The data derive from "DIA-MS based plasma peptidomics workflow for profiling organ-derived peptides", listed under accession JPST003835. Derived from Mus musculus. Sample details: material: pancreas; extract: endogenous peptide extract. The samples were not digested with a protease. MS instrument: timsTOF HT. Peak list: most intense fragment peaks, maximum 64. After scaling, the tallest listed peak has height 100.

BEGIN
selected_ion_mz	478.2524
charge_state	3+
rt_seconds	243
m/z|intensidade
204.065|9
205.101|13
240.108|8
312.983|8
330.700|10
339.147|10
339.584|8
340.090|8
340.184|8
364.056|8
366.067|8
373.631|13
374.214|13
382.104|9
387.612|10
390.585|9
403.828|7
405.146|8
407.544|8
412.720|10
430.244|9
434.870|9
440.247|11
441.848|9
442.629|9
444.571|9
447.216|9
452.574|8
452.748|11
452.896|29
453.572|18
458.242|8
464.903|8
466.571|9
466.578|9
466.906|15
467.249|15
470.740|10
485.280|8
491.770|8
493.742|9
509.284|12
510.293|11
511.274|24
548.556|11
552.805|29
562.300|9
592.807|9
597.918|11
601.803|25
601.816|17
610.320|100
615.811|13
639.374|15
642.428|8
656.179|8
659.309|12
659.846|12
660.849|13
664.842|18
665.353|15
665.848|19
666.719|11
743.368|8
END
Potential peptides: {"NVDSLHQKHQRA": 0.99}
Modified residues: none; Elemental formula: C59H97N23O19; Matched intensity: 29%; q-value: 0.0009; Taxon: Mus musculus
Ions assigned:
374.21	y3
511.27	y4
639.37	y5
452.75	y7(2+)
509.28	y8(2+)
552.81	y9(2+)
610.32	y10(2+)
659.85	y11(2+)
601.80	y10-NH3(2+)